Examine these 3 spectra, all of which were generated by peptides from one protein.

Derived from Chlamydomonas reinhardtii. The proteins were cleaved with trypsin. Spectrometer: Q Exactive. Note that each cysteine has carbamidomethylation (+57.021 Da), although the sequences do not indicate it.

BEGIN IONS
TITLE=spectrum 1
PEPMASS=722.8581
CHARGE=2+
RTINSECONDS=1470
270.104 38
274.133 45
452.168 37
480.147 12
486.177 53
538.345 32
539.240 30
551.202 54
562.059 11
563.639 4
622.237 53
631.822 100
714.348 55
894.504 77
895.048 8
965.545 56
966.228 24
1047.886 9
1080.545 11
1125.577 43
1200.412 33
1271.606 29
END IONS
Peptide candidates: {"(pyro)-QAHCAAVGEHLLR": "99%"}
Fragment matches:
538.35 y4
894.50 y8
965.55 y9
1125.58 y10
631.82 y11++
551.20 b5
622.24 b6
714.35 parent-NH3++

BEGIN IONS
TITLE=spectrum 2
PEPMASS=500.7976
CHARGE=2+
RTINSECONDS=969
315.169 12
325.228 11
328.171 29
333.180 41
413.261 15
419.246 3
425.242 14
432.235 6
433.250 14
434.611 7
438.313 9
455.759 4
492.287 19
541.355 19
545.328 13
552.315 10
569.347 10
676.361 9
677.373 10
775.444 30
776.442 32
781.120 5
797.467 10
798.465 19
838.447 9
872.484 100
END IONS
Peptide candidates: {"KPVMIVEGK": "99%"}
Fragment matches:
333.18 y3
545.33 y5
676.36 y6
775.44 y7
872.48 y8
325.23 b3
569.35 b5
797.47 b7
315.17 y3-H2O
552.32 b5-NH3
541.36 a5
492.29 parent-NH3++
328.17 int(PVM)

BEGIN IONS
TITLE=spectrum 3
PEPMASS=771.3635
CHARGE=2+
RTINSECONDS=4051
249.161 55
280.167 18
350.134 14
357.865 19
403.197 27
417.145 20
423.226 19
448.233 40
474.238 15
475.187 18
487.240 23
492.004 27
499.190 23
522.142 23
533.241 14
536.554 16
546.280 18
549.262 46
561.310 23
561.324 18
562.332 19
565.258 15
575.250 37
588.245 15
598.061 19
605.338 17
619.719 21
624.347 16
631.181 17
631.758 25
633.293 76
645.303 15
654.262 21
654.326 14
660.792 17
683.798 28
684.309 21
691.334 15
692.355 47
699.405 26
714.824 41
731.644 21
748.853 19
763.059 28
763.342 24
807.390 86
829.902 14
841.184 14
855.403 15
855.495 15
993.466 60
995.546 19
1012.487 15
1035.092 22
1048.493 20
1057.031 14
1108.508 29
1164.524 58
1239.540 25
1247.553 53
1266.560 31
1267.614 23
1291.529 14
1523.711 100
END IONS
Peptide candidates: {"LYTGNWDMLCLR": "99%"}
Fragment matches:
448.23 y3
561.32 y4
692.36 y5
807.39 y6
993.47 y7
1164.52 y9
633.29 y10++
714.82 y11++
549.26 b5
1247.55 y10-H2O
249.16 a2

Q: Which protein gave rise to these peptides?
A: alanine--glyoxylate transaminase (CHLRE_03g182800v5, A0A2K3DXV2).

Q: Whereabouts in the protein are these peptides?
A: KPVMIVEGK (37-45), LYTGNWDMLCLR (136-147), QAHCAAVGEHLLR (334-346).

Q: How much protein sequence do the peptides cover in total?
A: Of 437 residues, they cover 34 (8%).